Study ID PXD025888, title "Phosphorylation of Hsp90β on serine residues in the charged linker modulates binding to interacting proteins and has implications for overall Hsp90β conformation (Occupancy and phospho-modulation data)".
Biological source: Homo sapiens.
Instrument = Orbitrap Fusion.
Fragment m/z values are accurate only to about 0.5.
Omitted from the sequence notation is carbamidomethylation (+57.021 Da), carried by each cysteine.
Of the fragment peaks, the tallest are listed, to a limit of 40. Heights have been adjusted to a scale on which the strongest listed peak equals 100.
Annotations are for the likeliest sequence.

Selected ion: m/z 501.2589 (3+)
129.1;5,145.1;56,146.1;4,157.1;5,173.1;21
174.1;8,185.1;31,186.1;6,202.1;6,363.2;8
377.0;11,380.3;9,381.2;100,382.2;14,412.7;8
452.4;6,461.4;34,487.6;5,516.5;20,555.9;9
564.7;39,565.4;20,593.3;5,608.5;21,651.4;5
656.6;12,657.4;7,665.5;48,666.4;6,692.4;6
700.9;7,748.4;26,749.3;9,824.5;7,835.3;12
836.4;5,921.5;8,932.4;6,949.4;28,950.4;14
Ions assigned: 145.1 [a2], 173.1 [b2], 185.1 [y1], 377.0 [y11(3+)], 380.3 [y6(2+)], 381.2 [y3], 382.2 [y3 iso1], 516.5 [y10(2+)], 555.9 [y11-H2O(2+)], 564.7 [y11(2+)], 593.3 [y5], 608.5 [y12(2+)], 656.6 [y13-H2O(2+)], 665.5 [y13(2+)], 700.9 [y14(2+)]
Hits: {"TANSPGSGAR(+10)PDPVR(+10)": "very strong"}
Calculated monoisotopic mass: 1500.7548 Da; Precursor mass error: +0.1 ppm; Matched intensity: 61%